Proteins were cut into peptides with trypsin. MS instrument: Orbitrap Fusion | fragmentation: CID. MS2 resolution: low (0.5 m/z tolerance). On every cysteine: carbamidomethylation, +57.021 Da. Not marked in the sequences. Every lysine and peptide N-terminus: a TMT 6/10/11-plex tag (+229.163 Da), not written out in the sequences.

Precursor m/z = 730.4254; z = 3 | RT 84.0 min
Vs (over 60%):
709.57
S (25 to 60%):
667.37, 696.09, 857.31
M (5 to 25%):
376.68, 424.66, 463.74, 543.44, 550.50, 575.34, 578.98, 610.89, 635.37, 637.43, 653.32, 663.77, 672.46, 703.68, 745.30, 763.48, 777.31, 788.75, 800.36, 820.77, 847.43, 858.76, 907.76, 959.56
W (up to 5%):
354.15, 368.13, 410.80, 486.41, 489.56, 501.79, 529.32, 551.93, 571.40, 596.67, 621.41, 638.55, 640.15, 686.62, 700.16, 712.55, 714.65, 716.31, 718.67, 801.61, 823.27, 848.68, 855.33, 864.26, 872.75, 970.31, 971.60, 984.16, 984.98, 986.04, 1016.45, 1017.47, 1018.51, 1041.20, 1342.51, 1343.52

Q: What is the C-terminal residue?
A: K, lysine.

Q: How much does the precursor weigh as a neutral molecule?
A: 2188.254 Da, obtained as 3 × (m/z − 1.00728).

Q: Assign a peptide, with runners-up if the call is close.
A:
* KFLPGM[Oxidation]AIGYSSSK, 99%

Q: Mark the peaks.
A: b3 2+ (424.66), y3 (550.50), b6 2+ (575.34), y4 (637.43), y4 isotope (638.55), b8 2+ (667.37), b10 2+ (777.31), y5 (800.36), b11 2+ (820.77), b3 (847.43), y6 (857.31), b12 2+ (864.26), b13 2+ (907.76)